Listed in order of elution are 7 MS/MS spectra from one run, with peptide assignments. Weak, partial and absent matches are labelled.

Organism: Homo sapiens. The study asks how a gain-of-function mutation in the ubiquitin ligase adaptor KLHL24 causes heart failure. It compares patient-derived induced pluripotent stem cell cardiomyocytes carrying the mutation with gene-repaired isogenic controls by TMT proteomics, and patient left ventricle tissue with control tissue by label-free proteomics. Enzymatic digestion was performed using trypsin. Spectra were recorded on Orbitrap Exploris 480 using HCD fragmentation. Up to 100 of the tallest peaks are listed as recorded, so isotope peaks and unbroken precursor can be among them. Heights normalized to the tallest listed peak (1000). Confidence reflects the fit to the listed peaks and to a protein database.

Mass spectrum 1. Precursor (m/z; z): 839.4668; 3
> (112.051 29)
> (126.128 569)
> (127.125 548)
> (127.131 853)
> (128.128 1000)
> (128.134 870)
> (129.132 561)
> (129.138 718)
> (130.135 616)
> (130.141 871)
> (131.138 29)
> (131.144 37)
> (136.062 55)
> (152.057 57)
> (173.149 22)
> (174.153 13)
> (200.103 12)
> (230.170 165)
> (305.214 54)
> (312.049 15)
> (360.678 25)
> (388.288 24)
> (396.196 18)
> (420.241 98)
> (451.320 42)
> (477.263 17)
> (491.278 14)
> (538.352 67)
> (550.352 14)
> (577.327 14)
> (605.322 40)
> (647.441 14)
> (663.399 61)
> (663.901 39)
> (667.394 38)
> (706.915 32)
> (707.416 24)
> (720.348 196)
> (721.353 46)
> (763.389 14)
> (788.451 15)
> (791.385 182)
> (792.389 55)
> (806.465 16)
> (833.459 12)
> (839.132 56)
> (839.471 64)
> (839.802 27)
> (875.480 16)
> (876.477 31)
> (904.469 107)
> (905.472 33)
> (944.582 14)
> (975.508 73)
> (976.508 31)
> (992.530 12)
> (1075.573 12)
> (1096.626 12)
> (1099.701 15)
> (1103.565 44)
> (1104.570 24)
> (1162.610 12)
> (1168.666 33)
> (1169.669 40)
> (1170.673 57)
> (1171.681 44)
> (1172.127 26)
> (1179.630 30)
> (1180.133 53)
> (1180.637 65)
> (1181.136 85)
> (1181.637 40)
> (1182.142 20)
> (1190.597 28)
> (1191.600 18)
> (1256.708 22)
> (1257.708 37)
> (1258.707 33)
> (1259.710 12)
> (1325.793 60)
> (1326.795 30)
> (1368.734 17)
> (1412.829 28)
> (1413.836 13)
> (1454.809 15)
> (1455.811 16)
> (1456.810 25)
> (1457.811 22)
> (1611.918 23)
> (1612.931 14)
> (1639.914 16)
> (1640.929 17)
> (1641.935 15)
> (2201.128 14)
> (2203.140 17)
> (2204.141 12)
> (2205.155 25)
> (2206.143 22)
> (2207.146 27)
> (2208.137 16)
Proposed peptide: [TMTpro]-DGQDAIAQSPEK[TMTpro]ESK[TMTpro] with an M+1 precursor
Estimated confidence: 99%
Could also be: -
Chemical formula: C89[13C]21H182N22[15N]6O37
Monoisotopic mass: 2514.3747 Da
Protein: SAFB-like transcription modulator (SLTM, Q9NWH9)
Protein's organism: Homo sapiens
Measured neutral mass: 2515.379 Da (M+1 peak)
Residues whose order the peaks leave open: P10-E11
Annotated peaks: 126.128 reporter, 127.125 reporter, 127.131 reporter, 128.128 reporter, 128.134 reporter, 129.132 reporter, 129.138 reporter, 130.135 reporter, 130.141 reporter, 131.138 reporter, 131.144 reporter, 200.103 int. AQ, 305.214 intact tag, 420.241 b(1), 451.320 y(1), 477.263 b(2), 538.352 y(2), 550.352 y(4)^2, 577.327 a(3), 605.322 b(3), 663.399 y(6)^2, 663.901 y(6)^2+i, 667.394 y(3), 706.915 y(7)^2, 707.416 y(7)^2+i, 720.348 b(4), 721.353 b(4)+i, 763.389 a(5), 788.451 int. PEK[TMTpro]E, 791.385 b(5), 792.389 b(5)+i, 806.465 y(9)^2, 833.459 parent-NH3^3, 839.132 parent^3, 839.471 parent^3+i, 839.802 parent^3+2i, 875.480 int. PEK[TMTpro]ES, 876.477 a(6), 904.469 b(6), 905.472 b(6)+i, 975.508 b(7), 976.508 b(7)+i, 1075.573 a(8), 1099.701 y(4), 1103.565 b(8), 1104.570 b(8)+i, 1162.610 a(9), 1190.597 b(9), 1191.600 b(9)+i, 1325.793 y(6), 1326.795 y(6)+i, 1412.829 y(7), 1413.836 y(7)+i, 1611.918 y(9), 1612.931 y(9)+i

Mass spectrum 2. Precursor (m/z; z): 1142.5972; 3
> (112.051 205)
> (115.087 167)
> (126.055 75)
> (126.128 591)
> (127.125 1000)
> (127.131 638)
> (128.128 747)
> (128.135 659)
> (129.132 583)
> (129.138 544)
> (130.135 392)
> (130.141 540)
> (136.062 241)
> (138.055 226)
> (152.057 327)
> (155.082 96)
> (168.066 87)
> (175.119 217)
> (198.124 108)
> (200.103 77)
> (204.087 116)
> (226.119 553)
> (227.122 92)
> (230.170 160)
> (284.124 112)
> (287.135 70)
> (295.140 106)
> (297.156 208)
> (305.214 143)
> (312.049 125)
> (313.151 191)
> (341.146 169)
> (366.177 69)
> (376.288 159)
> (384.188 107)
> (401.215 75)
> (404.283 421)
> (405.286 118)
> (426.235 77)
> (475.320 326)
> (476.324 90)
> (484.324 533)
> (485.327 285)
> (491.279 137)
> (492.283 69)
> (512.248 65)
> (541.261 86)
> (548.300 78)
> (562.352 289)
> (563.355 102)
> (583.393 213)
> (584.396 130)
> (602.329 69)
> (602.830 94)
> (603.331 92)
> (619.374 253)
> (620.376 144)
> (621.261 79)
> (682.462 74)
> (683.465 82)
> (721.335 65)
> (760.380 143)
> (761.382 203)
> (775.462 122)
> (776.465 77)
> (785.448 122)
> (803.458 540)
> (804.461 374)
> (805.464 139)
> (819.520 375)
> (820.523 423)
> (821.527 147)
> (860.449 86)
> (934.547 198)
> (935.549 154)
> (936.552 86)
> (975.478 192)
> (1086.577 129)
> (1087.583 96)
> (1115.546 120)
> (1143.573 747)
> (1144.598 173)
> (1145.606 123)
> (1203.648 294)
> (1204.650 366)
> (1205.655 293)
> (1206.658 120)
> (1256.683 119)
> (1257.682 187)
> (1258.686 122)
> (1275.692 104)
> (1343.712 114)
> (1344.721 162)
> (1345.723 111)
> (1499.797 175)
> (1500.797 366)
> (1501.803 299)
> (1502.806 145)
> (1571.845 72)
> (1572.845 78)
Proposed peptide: [TMTpro]-VASGPSPGEGISPQSAQAPQAPGDN[Deamidated]HVVPVLR with an M+1 precursor
Estimated confidence: 90%
Could also be: -
Chemical formula: C142[13C]7H239N41[15N]2O49
Monoisotopic mass: 3423.7707 Da
Protein: Major vault protein (MVP, Q14764)
Protein's organism: Homo sapiens
Measured neutral mass: 3424.770 Da (M+1 peak)
Residues whose order the peaks leave open: P5-S6, P7-E9, G10-I11, P13-A18, P19-A21, P22-D24, P29-L31
Annotated peaks: 126.128 reporter, 127.125 reporter, 127.131 reporter, 128.128 reporter, 128.135 reporter, 129.132 reporter, 129.138 reporter, 130.135 reporter, 130.141 reporter, 175.119 y(1), 226.119 int. APG, 227.122 int. APG+i, 284.124 int. PGE, 287.135 int. QSA, 295.140 int. SPQ-H2O, 297.156 int. QAP, 305.214 intact tag, 313.151 int. SPQ, 341.146 int. PGEG, 376.288 a(1), 384.188 int. PQSA, 404.283 b(1), 405.286 b(1)+i, 426.235 int. ISPQ, 475.320 b(2), 476.324 b(2)+i, 484.324 y(4), 485.327 y(4)+i, 512.248 int. PQSAQ, 541.261 int. PGEGIS, 562.352 b(3), 563.355 b(3)+i, 583.393 y(5), 584.396 y(5)+i, 602.329 y(11)^2, 602.830 y(11)^2+i, 603.331 y(11)^2+2i, 619.374 b(4), 620.376 b(4)+i, 621.261 int. PGDN[Deamidated]HV, 682.462 y(6), 683.465 y(6)+i, 775.462 a(6), 776.465 a(6)+i, 785.448 b(6)-H2O, 803.458 b(6), 804.461 b(6)+i, 805.464 b(6)+2i, 819.520 y(7), 820.523 y(7)+i, 821.527 y(7)+2i, 934.547 y(8), 935.549 y(8)+i, 936.552 y(8)+2i, 1086.577 b(9), 1087.583 b(9)+i, 1203.648 y(11), 1204.650 y(11)+i, 1205.655 y(11)+2i, 1206.658 y(11)+3i, 1256.683 b(11), 1257.682 b(11)+i, 1258.686 b(11)+2i, 1343.712 b(12), 1344.721 b(12)+i, 1345.723 b(12)+2i, 1499.797 y(14), 1500.797 y(14)+i, 1501.803 y(14)+2i, 1502.806 y(14)+3i

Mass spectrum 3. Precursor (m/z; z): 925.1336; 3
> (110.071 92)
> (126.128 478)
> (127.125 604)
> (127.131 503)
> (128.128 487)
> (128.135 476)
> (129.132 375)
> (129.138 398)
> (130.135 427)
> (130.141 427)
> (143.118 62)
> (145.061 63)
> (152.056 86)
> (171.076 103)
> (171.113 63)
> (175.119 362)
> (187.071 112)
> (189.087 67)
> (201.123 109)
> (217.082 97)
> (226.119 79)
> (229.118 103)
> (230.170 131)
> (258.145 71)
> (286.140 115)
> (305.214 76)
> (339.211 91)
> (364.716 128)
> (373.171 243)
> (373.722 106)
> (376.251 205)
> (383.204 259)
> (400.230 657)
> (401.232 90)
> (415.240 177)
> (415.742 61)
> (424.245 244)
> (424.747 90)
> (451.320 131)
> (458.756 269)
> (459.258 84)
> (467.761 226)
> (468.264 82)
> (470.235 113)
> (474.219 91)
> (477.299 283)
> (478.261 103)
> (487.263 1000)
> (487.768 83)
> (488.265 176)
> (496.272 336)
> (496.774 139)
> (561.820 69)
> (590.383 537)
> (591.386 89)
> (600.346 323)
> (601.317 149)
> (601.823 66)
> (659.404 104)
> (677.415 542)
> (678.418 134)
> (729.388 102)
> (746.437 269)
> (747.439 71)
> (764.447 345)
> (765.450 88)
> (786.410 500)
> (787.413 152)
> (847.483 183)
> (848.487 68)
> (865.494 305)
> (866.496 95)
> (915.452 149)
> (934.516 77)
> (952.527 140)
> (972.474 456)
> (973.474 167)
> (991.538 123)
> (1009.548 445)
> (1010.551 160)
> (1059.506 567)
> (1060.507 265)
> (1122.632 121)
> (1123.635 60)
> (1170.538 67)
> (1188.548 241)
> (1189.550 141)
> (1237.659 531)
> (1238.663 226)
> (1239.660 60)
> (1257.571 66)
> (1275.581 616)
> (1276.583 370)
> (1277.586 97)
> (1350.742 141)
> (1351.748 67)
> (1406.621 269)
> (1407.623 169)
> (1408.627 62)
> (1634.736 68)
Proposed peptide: [TMTpro]-ATLSSTSGLDLM[Oxidation]SESGEGEISPQR with an M+1 precursor
Estimated confidence: 90%
Could also be: -
Chemical formula: C107[13C]7H191N29[15N]2O46S
Monoisotopic mass: 2771.3456 Da
Protein: LIM domain only protein 7 (LMO7, Q8WWI1)
Protein's organism: Homo sapiens
Measured neutral mass: 2772.379 Da (M+1 peak)
Residues whose order the peaks leave open: P22-Q23
Annotated peaks: 126.128 reporter, 127.125 reporter, 127.131 reporter, 128.128 reporter, 128.135 reporter, 129.132 reporter, 129.138 reporter, 130.135 reporter, 130.141 reporter, 143.118 int. GL-CO, 145.061 int. SG, 171.076 int. ST-H2O, 171.113 int. GL, 175.119 y(1), 187.071 int. GE, 189.087 int. ST, 201.123 int. LS, 217.082 int. SE, 226.119 int. PQ, 229.118 int. LD, 258.145 int. SGL, 286.140 int. GLD, 305.214 intact tag, 373.171 int. SGLD, 376.251 b(1), 383.204 y(3)-NH3, 400.230 y(3), 401.232 y(3)+i, 470.235 y(4)-NH3, 477.299 b(2), 487.263 y(4), 488.265 y(4)+i, 590.383 b(3), 591.386 b(3)+i, 600.346 y(5), 659.404 b(4)-H2O, 677.415 b(4), 678.418 b(4)+i, 729.388 y(6), 746.437 b(5)-H2O, 747.439 b(5)-H2O+i, 764.447 b(5), 765.450 b(5)+i, 786.410 y(7), 787.413 y(7)+i, 847.483 b(6)-H2O, 848.487 b(6)-H2O+i, 865.494 b(6), 866.496 b(6)+i, 915.452 y(8), 934.516 b(7)-H2O, 952.527 b(7), 972.474 y(9), 973.474 y(9)+i, 991.538 b(8)-H2O, 1009.548 b(8), 1010.551 b(8)+i, 1059.506 y(10), 1060.507 y(10)+i, 1122.632 b(9), 1123.635 b(9)+i, 1170.538 y(11)-H2O, 1188.548 y(11), 1189.550 y(11)+i, 1237.659 b(10), 1238.663 b(10)+i, 1239.660 b(10)+2i, 1257.571 y(12)-H2O, 1275.581 y(12), 1276.583 y(12)+i, 1277.586 y(12)+2i, 1350.742 b(11), 1351.748 b(11)+i

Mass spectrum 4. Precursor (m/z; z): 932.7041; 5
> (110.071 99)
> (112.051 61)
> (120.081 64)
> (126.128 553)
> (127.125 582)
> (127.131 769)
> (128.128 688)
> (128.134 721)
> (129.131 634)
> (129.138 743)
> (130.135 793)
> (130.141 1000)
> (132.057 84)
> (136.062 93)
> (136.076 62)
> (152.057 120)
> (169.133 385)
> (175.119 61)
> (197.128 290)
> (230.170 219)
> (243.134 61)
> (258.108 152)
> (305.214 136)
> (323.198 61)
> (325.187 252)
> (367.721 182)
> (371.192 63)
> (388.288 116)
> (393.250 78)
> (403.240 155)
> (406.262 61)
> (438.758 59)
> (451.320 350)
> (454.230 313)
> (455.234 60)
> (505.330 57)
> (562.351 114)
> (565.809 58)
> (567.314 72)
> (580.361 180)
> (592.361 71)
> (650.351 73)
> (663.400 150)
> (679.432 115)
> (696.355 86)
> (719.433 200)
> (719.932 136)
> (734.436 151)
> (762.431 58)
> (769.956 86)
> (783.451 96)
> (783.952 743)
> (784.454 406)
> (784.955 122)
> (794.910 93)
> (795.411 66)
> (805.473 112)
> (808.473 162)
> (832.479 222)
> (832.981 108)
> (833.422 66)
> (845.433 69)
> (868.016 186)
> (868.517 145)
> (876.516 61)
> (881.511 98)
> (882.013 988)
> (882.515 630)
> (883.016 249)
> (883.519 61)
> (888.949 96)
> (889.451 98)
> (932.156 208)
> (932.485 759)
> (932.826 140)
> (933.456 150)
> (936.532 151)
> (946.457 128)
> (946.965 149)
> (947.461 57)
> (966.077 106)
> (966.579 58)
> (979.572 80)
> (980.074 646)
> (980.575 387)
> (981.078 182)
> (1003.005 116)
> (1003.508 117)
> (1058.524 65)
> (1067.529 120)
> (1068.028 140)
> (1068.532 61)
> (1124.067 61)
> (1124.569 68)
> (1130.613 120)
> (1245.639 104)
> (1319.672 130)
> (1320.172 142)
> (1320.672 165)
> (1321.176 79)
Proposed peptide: [TMTpro]-TVSAAAAEK[TMTpro]EPVPVPVQEIEIDSTTELDGHQEVEK[TMTpro] with an M+1 precursor
Estimated confidence: 99%
Could also be: -
Chemical formula: C185[13C]21H336N44[15N]6O70
Monoisotopic mass: 4657.4796 Da
Protein: NudC domain-containing protein 3 (NUDCD3, Q8IVD9)
Protein's organism: Homo sapiens
Measured neutral mass: 4658.484 Da (M+1 peak)
Residues whose order the peaks leave open: E8-K9, P13-V14, P15-E18, T25-L27, G29-H30
Annotated peaks: 110.071 immonium H, 126.128 reporter, 127.125 reporter, 127.131 reporter, 128.128 reporter, 128.134 reporter, 129.131 reporter, 129.138 reporter, 130.135 reporter, 130.141 reporter, 169.133 int. PV-CO, 197.128 int. PV, 243.134 int. EI, 258.108 int. QE, 305.214 intact tag, 325.187 int. PVQ, 371.192 int. QEI, 393.250 int. PVPV, 406.262 b(1), 451.320 y(1), 454.230 int. PVQE, 455.234 int. PVQE+i, 505.330 b(2), 562.351 y(2)-H2O, 565.809 y(7)^2, 567.314 int. PVQEI, 580.361 y(2), 592.361 b(3), 650.351 int. PVPVQE, 663.400 b(4), 679.432 y(3), 696.355 int. PVQEIE, 719.433 b(9)^2, 719.932 b(9)^2+i, 734.436 b(5), 762.431 int. AEK[TMTpro]E, 783.952 b(10)^2, 784.454 b(10)^2+i, 784.955 b(10)^2+2i, 794.910 y(11)^2, 795.411 y(11)^2+i, 805.473 b(6), 808.473 y(4), 832.479 b(11)^2, 832.981 b(11)^2+i, 845.433 y(12)^2, 876.516 b(7), 882.013 b(12)^2, 882.515 b(12)^2+i, 883.016 b(12)^2+2i, 883.519 b(12)^2+3i, 888.949 y(13)^2, 889.451 y(13)^2+i, 936.532 y(5), 946.457 y(14)^2, 946.965 y(14)^2+i, 947.461 y(14)^2+2i, 980.074 b(14)^2, 980.575 b(14)^2+i, 981.078 b(14)^2+2i, 1003.005 y(15)^2, 1003.508 y(15)^2+i, 1058.524 y(16)-H2O^2, 1067.529 y(16)^2, 1068.028 y(16)^2+i, 1068.532 y(16)^2+2i, 1124.067 y(17)^2, 1124.569 y(17)^2+i, 1130.613 y(7), 1245.639 y(8)

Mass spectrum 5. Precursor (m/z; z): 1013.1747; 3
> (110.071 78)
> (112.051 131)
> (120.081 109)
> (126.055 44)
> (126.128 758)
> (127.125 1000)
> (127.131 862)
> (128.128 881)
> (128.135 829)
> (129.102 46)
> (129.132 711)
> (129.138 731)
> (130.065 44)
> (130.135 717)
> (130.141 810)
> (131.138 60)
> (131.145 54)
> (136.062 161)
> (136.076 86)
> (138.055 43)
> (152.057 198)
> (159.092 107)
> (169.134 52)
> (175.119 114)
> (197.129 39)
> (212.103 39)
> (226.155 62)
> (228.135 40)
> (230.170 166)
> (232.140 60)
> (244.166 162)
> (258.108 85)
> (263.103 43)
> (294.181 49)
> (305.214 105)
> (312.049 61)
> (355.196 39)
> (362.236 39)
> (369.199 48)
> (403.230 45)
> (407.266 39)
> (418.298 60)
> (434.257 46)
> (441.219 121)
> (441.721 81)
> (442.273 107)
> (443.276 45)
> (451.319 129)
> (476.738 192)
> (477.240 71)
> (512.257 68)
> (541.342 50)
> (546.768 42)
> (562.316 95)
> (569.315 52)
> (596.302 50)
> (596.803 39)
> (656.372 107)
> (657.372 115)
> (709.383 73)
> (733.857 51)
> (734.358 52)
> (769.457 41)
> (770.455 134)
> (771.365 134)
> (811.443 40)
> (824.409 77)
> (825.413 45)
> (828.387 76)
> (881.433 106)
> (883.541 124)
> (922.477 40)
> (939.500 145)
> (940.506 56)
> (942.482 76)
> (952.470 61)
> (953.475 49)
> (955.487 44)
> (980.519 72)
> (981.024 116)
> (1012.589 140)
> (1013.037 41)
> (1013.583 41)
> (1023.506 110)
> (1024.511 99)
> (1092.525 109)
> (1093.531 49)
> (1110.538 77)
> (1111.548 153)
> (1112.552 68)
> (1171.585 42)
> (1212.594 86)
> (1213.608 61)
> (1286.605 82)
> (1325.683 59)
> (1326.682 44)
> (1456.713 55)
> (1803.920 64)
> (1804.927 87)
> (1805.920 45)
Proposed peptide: [TMTpro]-EGAFDGAASVQELMLTGN[Deamidated]QLETVHGR with an M+2 precursor
Estimated confidence: 90%
Could also be: -
Chemical formula: C123[13C]7H208N34[15N]2O45S
Monoisotopic mass: 3034.4991 Da
Protein: Slit homolog 3 protein (SLIT3, O75094)
Protein's organism: Homo sapiens
Measured neutral mass: 3036.502 Da (M+2 peak)
Residues whose order the peaks leave open: G2-A3, V10-L13, G17-N18, L20-E21, T22-V23
Annotated peaks: 110.071 immonium H, 120.081 immonium F, 126.128 reporter, 127.125 reporter, 127.131 reporter, 128.128 reporter, 128.135 reporter, 129.132 reporter, 129.138 reporter, 130.135 reporter, 130.141 reporter, 131.138 reporter, 131.145 reporter, 175.119 y(1), 232.140 y(2), 305.214 intact tag, 369.199 y(3), 434.257 b(1), 562.316 b(3), 569.315 y(5), 709.383 b(4), 811.443 y(7), 824.409 b(5), 825.413 b(5)+i, 881.433 b(6), 922.477 y(8)-NH3, 939.500 y(8), 940.506 y(8)+i, 952.470 b(7), 953.475 b(7)+i, 1023.506 b(8), 1024.511 b(8)+i, 1092.525 b(9)-H2O, 1093.531 b(9)-H2O+i, 1110.538 b(9), 1111.548 y(10), 1112.552 y(10)+i, 1212.594 y(11), 1213.608 y(11)+i, 1325.683 y(12), 1326.682 y(12)+i, 1456.713 y(13)

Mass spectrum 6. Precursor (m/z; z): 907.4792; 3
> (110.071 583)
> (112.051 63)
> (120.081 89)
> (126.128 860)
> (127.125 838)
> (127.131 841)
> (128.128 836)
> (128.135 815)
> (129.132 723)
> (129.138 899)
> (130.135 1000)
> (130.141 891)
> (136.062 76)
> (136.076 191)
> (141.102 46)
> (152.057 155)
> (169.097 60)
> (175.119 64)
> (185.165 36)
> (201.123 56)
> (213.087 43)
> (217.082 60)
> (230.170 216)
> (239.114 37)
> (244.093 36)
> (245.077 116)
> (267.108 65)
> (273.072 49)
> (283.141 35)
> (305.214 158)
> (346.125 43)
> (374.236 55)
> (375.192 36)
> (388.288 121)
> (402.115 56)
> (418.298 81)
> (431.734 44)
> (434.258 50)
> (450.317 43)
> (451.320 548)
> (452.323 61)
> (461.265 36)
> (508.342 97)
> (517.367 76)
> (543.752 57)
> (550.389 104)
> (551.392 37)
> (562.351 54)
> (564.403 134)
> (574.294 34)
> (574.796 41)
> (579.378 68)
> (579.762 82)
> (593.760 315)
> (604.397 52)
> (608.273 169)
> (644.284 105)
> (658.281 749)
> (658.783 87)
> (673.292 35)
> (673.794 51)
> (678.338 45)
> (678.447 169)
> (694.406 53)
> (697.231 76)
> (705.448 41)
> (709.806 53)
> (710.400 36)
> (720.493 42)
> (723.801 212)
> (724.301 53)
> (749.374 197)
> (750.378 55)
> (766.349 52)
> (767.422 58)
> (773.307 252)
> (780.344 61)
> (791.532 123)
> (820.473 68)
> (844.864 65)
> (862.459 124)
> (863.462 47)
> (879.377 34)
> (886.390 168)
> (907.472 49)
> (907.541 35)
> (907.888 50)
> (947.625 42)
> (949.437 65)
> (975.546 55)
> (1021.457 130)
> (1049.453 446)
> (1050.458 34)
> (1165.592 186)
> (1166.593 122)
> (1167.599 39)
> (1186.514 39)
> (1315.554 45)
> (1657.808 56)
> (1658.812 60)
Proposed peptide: [TMTpro]-LVSTDTEDIVSAVTSEGSDGK[TMTpro] with an M+2 precursor
Estimated confidence: 90%
Could also be: -
Chemical formula: C102[13C]14H194N24[15N]4O45
Monoisotopic mass: 2717.4104 Da
Protein: Zinc finger protein 827 (ZNF827, Q17R98)
Protein's organism: Homo sapiens
Measured neutral mass: 2719.416 Da (M+2 peak)
Residues whose order the peaks leave open: T6-D8, I9-E16, S18-D19
Annotated peaks: 126.128 reporter, 127.125 reporter, 127.131 reporter, 128.128 reporter, 128.135 reporter, 129.132 reporter, 129.138 reporter, 130.135 reporter, 130.141 reporter, 305.214 intact tag, 418.298 b(1), 451.320 y(1), 452.323 y(1)+i, 508.342 y(2), 517.367 b(2), 604.397 b(3), 705.448 b(4), 710.400 y(4), 767.422 y(5), 820.473 b(5), 1165.592 b(8), 1166.593 b(8)+i, 1167.599 b(8)+2i

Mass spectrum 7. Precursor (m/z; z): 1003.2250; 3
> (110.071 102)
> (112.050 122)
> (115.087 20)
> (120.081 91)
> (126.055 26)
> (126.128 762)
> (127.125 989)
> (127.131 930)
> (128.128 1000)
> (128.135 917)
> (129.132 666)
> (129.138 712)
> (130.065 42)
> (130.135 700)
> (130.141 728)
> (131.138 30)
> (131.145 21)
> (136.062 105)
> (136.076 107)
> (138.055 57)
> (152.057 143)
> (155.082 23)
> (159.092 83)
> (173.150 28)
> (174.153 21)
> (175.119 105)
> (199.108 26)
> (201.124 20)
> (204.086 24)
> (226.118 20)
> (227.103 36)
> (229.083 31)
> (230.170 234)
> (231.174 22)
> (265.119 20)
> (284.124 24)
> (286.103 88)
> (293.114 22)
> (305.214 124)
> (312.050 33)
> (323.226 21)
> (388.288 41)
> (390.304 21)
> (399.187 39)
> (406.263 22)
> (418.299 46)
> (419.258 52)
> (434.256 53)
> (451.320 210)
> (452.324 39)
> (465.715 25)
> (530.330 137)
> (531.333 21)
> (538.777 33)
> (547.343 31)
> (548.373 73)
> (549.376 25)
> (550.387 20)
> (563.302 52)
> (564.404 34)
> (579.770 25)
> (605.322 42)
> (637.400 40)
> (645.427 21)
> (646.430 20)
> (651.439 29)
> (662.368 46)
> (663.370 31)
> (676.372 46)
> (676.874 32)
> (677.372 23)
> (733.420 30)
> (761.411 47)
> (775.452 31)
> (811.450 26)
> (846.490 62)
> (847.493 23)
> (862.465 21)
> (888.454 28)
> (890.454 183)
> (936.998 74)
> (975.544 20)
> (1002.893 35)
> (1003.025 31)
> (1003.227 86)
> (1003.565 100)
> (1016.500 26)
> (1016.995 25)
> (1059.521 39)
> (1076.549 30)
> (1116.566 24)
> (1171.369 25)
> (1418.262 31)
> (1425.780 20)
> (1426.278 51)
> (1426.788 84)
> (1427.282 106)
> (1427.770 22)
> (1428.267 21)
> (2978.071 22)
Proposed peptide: [TMTpro]-EEVLALQAEVAQREEELNSLK[TMTpro] with an M+1 precursor
Estimated confidence: 75%
Could also be: [TMTpro]-EEVLALQAEVAQREEELN[Deamidated]SLK[TMTpro] (confidence 15%); none of these (confidence 10%)
A deamidated peptide is hard to tell from a heavier isotope of the unmodified one.
Protein: Adenylyltransferase and sulfurtransferase MOCS3 (MOCS3, O95396)
Protein's organism: Homo sapiens
Measured neutral mass: 3006.653 Da (M+1 peak)
Annotated peaks (first sequence): 126.128 reporter, 127.125 reporter, 127.131 reporter, 128.128 reporter, 128.135 reporter, 129.132 reporter, 129.138 reporter, 130.135 reporter, 130.141 reporter, 131.138 reporter, 131.145 reporter, 305.214 intact tag, 406.263 a(1), 434.256 b(1), 451.320 y(1), 452.324 y(1)+i, 563.302 b(2), 564.404 y(2), 651.439 y(3), 662.368 b(3), 663.370 b(3)+i, 775.452 b(4), 846.490 b(5), 847.493 b(5)+i, 1002.893 parent^3, 1003.227 parent^3+i, 1003.565 parent^3+2i